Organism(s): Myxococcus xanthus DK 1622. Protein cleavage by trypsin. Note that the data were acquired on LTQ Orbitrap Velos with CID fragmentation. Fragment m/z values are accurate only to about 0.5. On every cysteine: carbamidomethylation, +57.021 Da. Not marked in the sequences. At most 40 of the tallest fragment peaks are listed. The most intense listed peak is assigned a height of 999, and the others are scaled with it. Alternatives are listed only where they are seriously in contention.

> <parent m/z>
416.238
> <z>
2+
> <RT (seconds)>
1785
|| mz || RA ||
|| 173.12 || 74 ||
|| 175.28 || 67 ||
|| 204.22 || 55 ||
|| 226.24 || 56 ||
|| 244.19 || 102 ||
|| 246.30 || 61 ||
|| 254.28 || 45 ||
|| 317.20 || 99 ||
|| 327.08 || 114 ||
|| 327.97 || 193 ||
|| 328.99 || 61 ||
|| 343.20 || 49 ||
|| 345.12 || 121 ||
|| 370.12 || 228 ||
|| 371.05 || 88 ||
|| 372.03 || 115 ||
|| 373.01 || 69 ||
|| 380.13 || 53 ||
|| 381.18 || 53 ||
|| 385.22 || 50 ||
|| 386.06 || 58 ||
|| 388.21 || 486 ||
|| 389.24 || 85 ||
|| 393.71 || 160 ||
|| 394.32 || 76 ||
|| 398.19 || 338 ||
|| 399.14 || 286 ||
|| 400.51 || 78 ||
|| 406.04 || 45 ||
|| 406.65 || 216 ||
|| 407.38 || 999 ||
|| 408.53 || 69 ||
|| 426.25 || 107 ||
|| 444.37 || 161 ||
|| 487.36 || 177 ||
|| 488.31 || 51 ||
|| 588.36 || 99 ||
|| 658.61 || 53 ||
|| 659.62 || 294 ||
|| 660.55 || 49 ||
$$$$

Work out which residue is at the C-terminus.
Arginine (R)

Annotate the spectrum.
y1 at 175.28 | y2 at 246.30 | y3 at 317.20 | y4 at 388.21 | y5 at 487.36 | y6 at 588.36 | b2 at 173.12 | b3 at 244.19 | b4 at 345.12 | b5 at 444.37 | b3-18 at 226.24 | b5-18 at 426.25 | precursor-18^2 at 407.38 | y4 M+1 at 389.24 | y5 M+1 at 488.31

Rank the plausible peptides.
#1 ATATVAAAR (99%)

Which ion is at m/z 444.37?
Ion b5 is the peak at m/z 444.37: the first 5 residues (ATATV), charge 1+.